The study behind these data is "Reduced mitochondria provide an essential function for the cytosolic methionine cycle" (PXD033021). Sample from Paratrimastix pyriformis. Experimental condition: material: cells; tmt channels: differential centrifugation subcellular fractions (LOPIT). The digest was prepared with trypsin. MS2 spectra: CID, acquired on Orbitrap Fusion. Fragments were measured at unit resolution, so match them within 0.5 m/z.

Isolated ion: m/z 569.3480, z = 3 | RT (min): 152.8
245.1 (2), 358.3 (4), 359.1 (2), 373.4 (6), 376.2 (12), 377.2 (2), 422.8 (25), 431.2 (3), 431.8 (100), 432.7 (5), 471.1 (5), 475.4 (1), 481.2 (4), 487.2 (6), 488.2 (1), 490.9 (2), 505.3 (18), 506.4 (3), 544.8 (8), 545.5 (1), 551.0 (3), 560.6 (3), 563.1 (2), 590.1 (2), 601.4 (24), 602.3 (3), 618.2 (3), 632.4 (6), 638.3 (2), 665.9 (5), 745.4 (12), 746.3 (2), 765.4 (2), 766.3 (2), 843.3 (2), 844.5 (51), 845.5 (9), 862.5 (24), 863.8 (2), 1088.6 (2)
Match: [TMT6plex]-APSFLVPFLEK[TMT6plex] (prob. 0.99)
Formula: C78[13C]8H134N14[15N]2O19
Calculated mass: 1705.0220 Da
Precursor mass error: +0.1 ppm
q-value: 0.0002
Protein: Gamma-tubulin complex component 2 (PAPYR_7875, A0ABQ8UE88)
Measured neutral mass: 1705.022 Da
Order taken from the database: A1-F4
Fragment assignments: [(431.8, "y5^2+"), (844.5, "b6"), (422.8, "b6^2+ or y5-18^2+"), (862.5, "y5"), (601.4, "b9^2+ or y3-17"), (505.3, "y2"), (745.4, "b5"), (376.2, "y1"), (845.5, "b6 isotope"), (544.8, "b8^2+"), (373.4, "b5^2+"), (487.2, "y2-18"), (632.4, "b4"), (471.1, "b7^2+"), (665.9, "b10^2+"), (481.2, "y6^2+"), (358.3, "y1-18"), (506.4, "y2 isotope"), (746.3, "b5 isotope"), (1088.6, "b8"), (377.2, "y1 isotope"), (488.2, "y2-18 isotope")]